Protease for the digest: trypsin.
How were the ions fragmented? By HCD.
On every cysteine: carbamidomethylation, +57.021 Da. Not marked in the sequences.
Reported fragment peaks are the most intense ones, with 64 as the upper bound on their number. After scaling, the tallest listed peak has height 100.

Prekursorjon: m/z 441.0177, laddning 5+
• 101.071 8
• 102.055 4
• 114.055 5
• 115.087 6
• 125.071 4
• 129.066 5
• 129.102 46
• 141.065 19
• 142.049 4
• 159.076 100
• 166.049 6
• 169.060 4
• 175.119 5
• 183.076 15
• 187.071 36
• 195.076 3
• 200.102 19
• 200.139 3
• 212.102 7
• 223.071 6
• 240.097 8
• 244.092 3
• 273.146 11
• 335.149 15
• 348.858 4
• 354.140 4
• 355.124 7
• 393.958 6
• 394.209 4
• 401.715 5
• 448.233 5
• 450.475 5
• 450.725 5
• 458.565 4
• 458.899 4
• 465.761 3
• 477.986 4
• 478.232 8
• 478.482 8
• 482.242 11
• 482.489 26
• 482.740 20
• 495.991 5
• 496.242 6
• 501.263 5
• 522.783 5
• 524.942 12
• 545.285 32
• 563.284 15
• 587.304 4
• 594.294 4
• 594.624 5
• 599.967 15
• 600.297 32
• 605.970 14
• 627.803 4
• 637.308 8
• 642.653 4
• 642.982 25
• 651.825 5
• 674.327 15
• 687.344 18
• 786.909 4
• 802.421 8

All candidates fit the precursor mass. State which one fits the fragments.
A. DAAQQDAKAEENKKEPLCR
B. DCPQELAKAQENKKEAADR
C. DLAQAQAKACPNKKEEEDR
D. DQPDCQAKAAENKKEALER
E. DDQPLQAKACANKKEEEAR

A.

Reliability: 99%
Peak assignments: 101.071 = Imm-Q, 102.055 = Imm-E, 159.076 = a2+, 169.060 = b2-H2O+, 175.119 = y1+, 187.071 = b2+, 200.102 = int(AQ), 200.139 = int(AK), 240.097 = b3-H2O+, 244.092 = int(QD), 273.146 = y4++, 335.149 = y2+, 348.858 = y8+++, 401.715 = y6++, 448.233 = y3+, 458.565 = y11+++, 458.899 = y11+++ isotope, 465.761 = y7++, 501.263 = y12+++, 522.783 = y8++, 524.942 = y13+++, 545.285 = y4+, 563.284 = y14+++, 587.304 = y9++, 605.970 = y15+++, 651.825 = y10++, 674.327 = y5+, 687.344 = y11++, 786.909 = y13++, 802.421 = y6+